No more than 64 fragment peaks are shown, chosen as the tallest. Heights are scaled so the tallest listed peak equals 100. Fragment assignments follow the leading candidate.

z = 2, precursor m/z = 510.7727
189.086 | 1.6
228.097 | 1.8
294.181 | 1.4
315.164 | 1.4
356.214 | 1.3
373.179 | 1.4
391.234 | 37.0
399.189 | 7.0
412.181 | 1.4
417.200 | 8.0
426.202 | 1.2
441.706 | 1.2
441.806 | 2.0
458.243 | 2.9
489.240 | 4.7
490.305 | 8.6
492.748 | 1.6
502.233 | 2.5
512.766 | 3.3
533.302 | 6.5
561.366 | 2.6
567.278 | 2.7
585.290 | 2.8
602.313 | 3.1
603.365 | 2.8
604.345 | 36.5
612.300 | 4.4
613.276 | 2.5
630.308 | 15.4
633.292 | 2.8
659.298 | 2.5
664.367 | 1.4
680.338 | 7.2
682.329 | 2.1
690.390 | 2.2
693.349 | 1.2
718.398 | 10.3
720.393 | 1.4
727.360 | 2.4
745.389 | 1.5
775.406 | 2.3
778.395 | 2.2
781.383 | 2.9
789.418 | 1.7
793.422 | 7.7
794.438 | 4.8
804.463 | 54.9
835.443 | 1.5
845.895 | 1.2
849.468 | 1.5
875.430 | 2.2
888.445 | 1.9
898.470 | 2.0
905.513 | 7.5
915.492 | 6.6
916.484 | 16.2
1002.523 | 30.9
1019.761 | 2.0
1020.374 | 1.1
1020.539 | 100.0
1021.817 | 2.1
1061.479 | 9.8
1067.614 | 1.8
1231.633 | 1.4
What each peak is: a2 at 189.086 | y2 at 294.181 | y3 at 391.234 | b3-H2O at 399.189 | b3 at 417.200 | internal-NVPF at 458.243 | y4 at 490.305 | a5 at 602.313 | y5 at 604.345 | b5-H2O at 612.300 | b5-NH3 at 613.276 | b5 at 630.308 | b6 at 727.360 | y6 at 804.463 | y7 at 905.513 | parent at 1020.539
Top candidate: DTK[Lactyl]NVPFK (good)
Theoretical neutral mass: 1019.5288 Da
Error: +2.0 ppm
Cleavages seen: 6 of 7
Source protein: Stress-70 protein, mitochondrial (Hspa9, P38647)
Protein's organism: Mus musculus
Residues whose order the peaks leave open: F7-K8

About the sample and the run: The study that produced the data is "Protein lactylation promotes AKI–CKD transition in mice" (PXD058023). This sample is of Mus musculus origin. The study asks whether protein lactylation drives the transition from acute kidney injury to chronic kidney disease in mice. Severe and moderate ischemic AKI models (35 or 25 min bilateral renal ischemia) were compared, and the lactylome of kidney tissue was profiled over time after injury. Sample conditions: material: kidney. Digestion was done with trypsin. These spectra were measured on timsTOF Pro. Fragment peaks have been charge-reduced to 1+ wherever their charge could be determined.